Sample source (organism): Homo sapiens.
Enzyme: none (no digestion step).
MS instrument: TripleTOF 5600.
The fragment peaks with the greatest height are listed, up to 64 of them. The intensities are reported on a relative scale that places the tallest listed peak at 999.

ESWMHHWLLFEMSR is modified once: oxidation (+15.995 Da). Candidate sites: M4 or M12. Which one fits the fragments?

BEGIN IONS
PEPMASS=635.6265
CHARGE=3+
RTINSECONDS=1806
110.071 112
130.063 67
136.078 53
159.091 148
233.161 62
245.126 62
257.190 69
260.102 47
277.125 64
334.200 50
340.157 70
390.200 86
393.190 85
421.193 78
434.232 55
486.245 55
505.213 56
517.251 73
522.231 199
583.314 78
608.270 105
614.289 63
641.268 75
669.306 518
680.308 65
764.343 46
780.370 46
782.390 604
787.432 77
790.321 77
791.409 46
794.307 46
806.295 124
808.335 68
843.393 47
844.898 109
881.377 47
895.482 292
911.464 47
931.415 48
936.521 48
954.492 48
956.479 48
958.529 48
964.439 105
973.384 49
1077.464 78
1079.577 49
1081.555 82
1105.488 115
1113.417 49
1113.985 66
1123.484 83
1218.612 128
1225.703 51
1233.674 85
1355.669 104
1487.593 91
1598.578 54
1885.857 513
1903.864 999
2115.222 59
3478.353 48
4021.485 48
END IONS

Answer: M4 (ESWM[Oxidation]HHWLLFEMSR). The observation of y5 at 669.306, y6 at 782.390 and y7 at 895.482 is consistent with M4 and inconsistent with M12.

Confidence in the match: 98%
Identified fragments: 782.390 = y6 | 669.306 = y5 | 895.482 = y7 | 522.231 = y4 | 159.091 = imm. W | 1218.612 = y9 | 110.071 = imm. H | 844.898 = y12 2+ | 1355.669 = y10 | 390.200 = LFE internal | 393.190 = y3 | 1123.484 = b8 | 1081.555 = y8 | 614.289 = prec-CH4SO 3+ | 245.126 = y2-NH3 | 505.213 = y4-NH3